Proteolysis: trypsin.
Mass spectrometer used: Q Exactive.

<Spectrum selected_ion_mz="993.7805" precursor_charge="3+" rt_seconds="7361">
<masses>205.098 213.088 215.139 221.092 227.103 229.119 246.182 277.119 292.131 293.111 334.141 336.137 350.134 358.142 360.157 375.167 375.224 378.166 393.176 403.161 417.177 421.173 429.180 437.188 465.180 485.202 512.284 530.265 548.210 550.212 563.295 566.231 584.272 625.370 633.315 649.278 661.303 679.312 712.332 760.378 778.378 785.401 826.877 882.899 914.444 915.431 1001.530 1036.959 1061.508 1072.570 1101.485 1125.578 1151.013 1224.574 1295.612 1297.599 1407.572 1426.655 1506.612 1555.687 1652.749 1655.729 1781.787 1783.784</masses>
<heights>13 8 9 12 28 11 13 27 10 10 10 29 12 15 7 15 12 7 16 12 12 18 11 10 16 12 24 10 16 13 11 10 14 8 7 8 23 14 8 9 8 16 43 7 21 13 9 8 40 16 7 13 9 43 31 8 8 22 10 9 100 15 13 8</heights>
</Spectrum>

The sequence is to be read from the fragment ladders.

For the precursor at m/z 993.7805 in charge state 3+, the neutral mass is 2978.320 Da.

y series, read from the C-terminus, starting from water plus a proton (19.018):
y2 246.182: +227.164 = a mass that would fit K + V
y3 375.224: +129.042 = E
y4 512.284: +137.060 = H
y5 625.370: +113.086 = L/I
y6 785.401: +160.031 = C(+57.02)
y7 914.444: +129.043 = E
y8 1061.508: +147.064 = F
y9 1224.574: +163.066 = Y
y10 1295.612: +71.038 = A
y11 1426.655: +131.043 = M
y12 1555.687: +129.032 = E
y13 1652.749: +97.062 = P
y14 1781.787: +129.038 = E
Whole peptide (MH+) minus the last y ion: 1197.54 = residues left unassigned

Beginning at a proton (1.007), read the b ions from the N-terminus:
b? 336.137: +335.130 = residues left unassigned
b? 465.180: +129.043 = E
b? 566.231: +101.051 = T
b? 679.312: +113.081 = L/I
b? 778.378: +99.066 = V

Joining the ladders at b 778.378 and y 1781.787: 420.17 = residues left unassigned

Reading, N- to C-terminus: <gap 335.130>ETLV<gap 420.17>EPEMAYFEC(+57.02)LHE<gap 227.164> (unresolved stretches are given as masses). I and L are not distinguished.

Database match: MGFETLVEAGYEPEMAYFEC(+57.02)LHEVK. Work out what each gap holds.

The gap of 335.130 is MGF, calculated 335.130.
The gap of 420.17 is EAGY, calculated 420.164.
The gap of 227.164 is VK, calculated 227.163.
The whole peptide comes to 2978.318 Da, against 2978.320 measured.

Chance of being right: 0.99
Fragment matches:
mz,ion
205.098,internal GF
215.139,internal TL
221.092,internal GY
227.103,internal EP
229.119,internal VE
246.182,y2
277.119,internal FE
292.131,internal AGY
293.111,internal YE
334.141,internal GFE
336.137,b3
350.134,internal GYE
358.142,internal PEM
360.157,internal FET-H2O
375.224,y3
378.166,internal FET
421.173,internal EAGY
429.180,internal PEMA
437.188,a4
465.180,b4
512.284,y4
566.231,b5
625.370,y5
661.303,b6-H2O
679.312,b6
760.378,b7-H2O
778.378,b7
785.401,y6
826.877,y13^2+
914.444,y7
1036.959,y17^2+
1061.508,y8
1101.485,y18^2+
1151.013,y19^2+
1224.574,y9
1295.612,y10
1426.655,y11
1555.687,y12
1652.749,y13
1781.787,y14